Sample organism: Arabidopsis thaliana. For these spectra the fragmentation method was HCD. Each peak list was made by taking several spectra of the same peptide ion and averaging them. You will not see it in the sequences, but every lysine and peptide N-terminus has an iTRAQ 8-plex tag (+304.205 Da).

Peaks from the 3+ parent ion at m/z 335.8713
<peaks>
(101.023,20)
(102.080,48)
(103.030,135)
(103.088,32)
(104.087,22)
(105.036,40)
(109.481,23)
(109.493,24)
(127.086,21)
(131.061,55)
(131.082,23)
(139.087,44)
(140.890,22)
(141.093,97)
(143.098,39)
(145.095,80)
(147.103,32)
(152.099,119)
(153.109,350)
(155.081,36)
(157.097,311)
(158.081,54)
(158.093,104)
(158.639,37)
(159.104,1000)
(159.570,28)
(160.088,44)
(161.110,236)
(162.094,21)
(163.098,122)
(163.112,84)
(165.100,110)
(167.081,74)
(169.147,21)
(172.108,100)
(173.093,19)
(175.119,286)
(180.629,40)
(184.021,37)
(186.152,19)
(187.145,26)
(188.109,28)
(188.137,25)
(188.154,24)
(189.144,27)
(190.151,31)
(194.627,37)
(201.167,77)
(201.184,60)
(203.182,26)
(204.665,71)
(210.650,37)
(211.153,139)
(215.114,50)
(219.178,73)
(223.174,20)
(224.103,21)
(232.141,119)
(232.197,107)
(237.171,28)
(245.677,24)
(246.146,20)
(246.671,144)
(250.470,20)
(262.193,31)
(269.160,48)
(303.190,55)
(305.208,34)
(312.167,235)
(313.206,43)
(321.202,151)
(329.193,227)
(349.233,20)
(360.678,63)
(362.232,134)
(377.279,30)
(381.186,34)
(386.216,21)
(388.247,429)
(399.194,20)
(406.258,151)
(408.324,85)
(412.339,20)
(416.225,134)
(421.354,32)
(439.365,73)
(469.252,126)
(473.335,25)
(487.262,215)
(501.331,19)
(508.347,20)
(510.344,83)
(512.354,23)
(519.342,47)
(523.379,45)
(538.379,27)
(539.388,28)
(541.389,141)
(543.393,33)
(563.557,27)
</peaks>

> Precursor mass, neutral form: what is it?
1004.592 Da = 3 × (m/z − 1.00728).

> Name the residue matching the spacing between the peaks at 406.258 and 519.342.
gap=113.084; residue=leucine or isoleucine (L/I); residue mass=113.084

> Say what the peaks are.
[(175.119, "y1 +R"), (232.141, "y2 +G"), (329.193, "y3 +P"), (165.100, "y3 2+"), (416.225, "y4 +S"), (487.262, "y5 +A"), (406.258, "b1 +T"), (519.342, "b2 +I"), (158.093, "y1-NH3"), (215.114, "y2-NH3"), (312.167, "y3-NH3"), (399.194, "y4-NH3"), (469.252, "y5-H2O"), (501.331, "b2-H2O"), (305.208, "whole tag")]

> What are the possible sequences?
* TIASPGR - 99%

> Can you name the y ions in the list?
y1, y2, y3, y4 and y5.

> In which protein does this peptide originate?
Fructose-bisphosphate aldolase 2, chloroplastic (FBA2, Q944G9), residues 61 to 67.

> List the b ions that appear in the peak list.
b1 and b2.

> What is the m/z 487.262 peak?
m/z 487.262 = y5; the last 5 residues (ASPGR), charge 1+.